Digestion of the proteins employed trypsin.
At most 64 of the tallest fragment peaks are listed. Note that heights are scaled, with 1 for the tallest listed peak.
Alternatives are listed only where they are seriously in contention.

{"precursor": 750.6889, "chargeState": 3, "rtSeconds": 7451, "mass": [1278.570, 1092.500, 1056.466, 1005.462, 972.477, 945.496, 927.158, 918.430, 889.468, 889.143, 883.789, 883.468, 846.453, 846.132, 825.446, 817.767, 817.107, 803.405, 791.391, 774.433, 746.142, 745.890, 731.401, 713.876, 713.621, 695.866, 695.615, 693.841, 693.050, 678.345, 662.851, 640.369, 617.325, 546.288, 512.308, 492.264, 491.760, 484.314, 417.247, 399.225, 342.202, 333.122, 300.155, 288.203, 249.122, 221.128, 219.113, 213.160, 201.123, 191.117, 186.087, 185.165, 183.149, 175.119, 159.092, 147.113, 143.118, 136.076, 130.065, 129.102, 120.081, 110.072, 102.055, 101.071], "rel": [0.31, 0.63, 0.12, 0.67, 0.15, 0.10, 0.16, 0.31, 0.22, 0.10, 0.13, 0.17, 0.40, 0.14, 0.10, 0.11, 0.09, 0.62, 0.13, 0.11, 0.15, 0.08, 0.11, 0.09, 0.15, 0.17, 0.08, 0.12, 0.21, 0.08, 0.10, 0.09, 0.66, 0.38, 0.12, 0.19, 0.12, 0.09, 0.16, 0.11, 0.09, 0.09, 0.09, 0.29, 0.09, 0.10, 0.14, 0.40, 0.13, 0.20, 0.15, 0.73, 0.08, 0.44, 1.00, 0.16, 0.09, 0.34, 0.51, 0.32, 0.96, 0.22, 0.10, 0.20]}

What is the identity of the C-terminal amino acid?
Residue: arginine (R).

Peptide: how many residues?
The peptide is 19 residues long.

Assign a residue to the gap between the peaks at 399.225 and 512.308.
It works out to 113.083, which fits leucine or isoleucine (L/I) (residue mass 113.084).

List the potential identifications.
- LVEGLQGQM[Oxidation]WSSDWAEELR	secure

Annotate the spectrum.
| m/z | ion |
|---|---|
| 159.092 | imm W |
| 185.165 | a2 |
| 1005.462 | y8 |
| 617.325 | y5 |
| 1092.500 | y9 |
| 803.405 | y6 |
| 175.119 | y1 |
| 213.160 | b2 |
| 546.288 | y4 |
| 1278.570 | y10 |
| 918.430 | y7 |
| 288.203 | y2 |
| 101.071 | imm Q |
| 417.247 | y3 |
| 972.477 | b9 |
| 186.087 | int(QG) |
| 512.308 | b5 |
| 399.225 | b4 |
| 825.446 | b8 |
| 102.055 | imm E |
| 484.314 | a5 |
| 300.155 | int(EGL) |
| 342.202 | b3 |
| 640.369 | b6 |
| 333.122 | int(GQM[Oxidation]) |

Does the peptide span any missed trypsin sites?
Missed cleavages: none.

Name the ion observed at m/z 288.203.
m/z 288.203 is due to y2, that is, the last 2 residues (LR), charge 1+.